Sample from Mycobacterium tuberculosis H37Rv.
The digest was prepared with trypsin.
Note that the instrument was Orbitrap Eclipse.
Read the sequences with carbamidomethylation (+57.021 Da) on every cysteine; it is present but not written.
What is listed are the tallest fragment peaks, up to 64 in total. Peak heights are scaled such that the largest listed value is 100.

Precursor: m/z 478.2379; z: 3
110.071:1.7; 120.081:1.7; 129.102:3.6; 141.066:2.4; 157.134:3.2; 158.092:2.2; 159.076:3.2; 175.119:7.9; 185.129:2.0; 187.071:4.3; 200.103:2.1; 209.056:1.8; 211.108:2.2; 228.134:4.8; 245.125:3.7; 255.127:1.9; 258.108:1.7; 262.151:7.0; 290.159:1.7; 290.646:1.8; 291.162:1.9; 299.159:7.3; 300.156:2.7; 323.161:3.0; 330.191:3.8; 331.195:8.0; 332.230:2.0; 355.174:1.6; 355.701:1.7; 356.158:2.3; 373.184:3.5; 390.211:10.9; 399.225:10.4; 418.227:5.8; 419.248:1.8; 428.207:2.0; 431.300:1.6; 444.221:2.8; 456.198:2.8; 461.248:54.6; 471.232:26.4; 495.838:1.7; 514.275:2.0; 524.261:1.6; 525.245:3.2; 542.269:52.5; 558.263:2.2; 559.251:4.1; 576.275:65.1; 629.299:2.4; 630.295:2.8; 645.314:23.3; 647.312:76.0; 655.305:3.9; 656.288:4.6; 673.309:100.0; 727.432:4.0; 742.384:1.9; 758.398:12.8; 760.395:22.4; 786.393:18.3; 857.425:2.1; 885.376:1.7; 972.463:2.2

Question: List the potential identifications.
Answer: QRADAMLADAQSR
Probability: 99%
Close rivals: n/a

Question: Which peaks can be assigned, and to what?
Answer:
int(LA-CO)	157.134
y1-NH3	158.092
int(AD-CO)	159.076
y1	175.119
int(LA)	185.129
int(AD)	187.071
int(AQ)	200.103
y2-NH3	245.125
int(ADA)	258.108
y2	262.151
int(LAD)	300.156
y3-NH3	373.184
y3	390.211
y4-NH3	444.221
y4	461.248
b4	471.232
a5	514.275
b5-H2O	524.261
b5-NH3	525.245
b5	542.269
y5-H2O	558.263
y5-NH3	559.251
y5	576.275
y6-H2O	629.299
a6	645.314
y6	647.312
b6-H2O	655.305
b6-NH3	656.288
b6	673.309
y7-H2O	742.384
a7	758.398
y7	760.395
b7	786.393
b8	857.425
b9	972.463

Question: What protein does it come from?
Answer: Cell wall synthesis protein Wag31 (wag31, P9WMU1), residues 156 to 168.

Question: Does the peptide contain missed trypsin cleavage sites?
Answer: The enzyme failed to cut after R2, giving a count of 1.

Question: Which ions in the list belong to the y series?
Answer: y1, y2, y3, y4, y5, y6 and y7.